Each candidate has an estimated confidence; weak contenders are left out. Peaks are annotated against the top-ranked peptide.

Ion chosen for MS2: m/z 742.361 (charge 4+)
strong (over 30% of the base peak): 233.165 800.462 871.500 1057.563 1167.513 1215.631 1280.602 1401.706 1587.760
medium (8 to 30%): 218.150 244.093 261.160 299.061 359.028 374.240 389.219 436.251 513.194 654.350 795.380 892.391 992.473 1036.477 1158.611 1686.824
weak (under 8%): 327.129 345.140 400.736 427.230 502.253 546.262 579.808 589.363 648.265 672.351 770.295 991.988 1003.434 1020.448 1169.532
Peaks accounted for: 218.150 = y2+; 374.240 = y4+; 589.363 = y6+; 800.462 = y8+; 400.736 = y8++; 871.500 = y9+; 436.251 = y9++; 1057.563 = y11+; 1158.611 = y12+; 579.808 = y12++; 1215.631 = y13+; 1401.706 = y15+; 1587.760 = y17+; 1686.824 = y18+; 261.160 = b2+; 389.219 = b3+; 1036.477 = b9+; 1167.513 = b10+; 1280.602 = b11+; 502.253 = b4-H2O+; 233.165 = a2+; 244.093 = internal GEG; 345.140 = internal GEGT; 427.230 = internal PNSK
Shortlist:
* FIQMTDKGDMLVGEGEGTGEAPNSKGVAK (prob. 99%)
Modified residues: none; Formula: C125H204N34O45S2; Monoisotopic mass: 2965.4161 Da; Backbone bonds with an ion: 15 of 28; Residues whose order the peaks leave open: F1-I2, M4-D9, G13-E14, G15-E16, G19-E20, P22-N23, S24-K25, G26-V27, A28-K29

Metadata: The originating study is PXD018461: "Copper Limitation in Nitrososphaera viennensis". The specimen is from Nitrososphaera viennensis EN76. Proteolytic enzyme: trypsin. Data were collected on Q Exactive Plus. The software merged each recognised isotope cluster into one peak at charge 1.